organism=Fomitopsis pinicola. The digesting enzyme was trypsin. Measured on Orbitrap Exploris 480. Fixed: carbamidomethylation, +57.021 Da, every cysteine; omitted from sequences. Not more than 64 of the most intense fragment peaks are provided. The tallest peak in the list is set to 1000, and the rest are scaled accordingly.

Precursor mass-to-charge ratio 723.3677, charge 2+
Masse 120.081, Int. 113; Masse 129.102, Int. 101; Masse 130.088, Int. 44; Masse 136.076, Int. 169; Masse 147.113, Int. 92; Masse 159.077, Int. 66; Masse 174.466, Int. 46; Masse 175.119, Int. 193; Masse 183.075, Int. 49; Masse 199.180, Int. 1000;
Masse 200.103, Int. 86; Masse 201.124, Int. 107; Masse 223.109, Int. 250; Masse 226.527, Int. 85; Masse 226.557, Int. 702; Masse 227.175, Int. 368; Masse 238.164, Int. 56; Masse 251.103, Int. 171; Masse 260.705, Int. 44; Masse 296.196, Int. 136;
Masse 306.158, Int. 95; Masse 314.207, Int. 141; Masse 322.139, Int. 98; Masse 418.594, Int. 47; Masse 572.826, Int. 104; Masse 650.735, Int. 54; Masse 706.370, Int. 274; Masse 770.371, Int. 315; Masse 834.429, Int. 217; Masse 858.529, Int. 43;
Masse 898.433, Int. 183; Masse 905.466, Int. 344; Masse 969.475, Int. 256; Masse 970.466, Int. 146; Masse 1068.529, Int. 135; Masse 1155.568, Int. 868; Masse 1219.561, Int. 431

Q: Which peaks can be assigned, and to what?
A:
- immonium F, 120.081
- immonium Y, 136.076
- y1, 175.119
- a2, 199.180
- int(AQ), 200.103
- int(IS), 201.124
- int(SY-CO), 223.109
- b2, 227.175
- int(SY), 251.103
- b3-H2O, 296.196
- y2, 306.158
- b3, 314.207
- int(SYA), 322.139
- y6-CH4SO, 706.370
- y6, 770.371
- y7-CH4SO, 834.429
- y7, 898.433
- y8-CH4SO, 905.466
- y8, 969.475
- y9-CH4SO, 1068.529
- y10-CH4SO, 1155.568
- y10, 1219.561

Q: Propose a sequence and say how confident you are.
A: {"IISYAQGFM[Oxidation]LMR": 0.90, "IISYAQGFMLM[Oxidation]R": 0.10}

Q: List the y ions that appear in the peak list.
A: y1, y2, y6, y7, y8 and y10.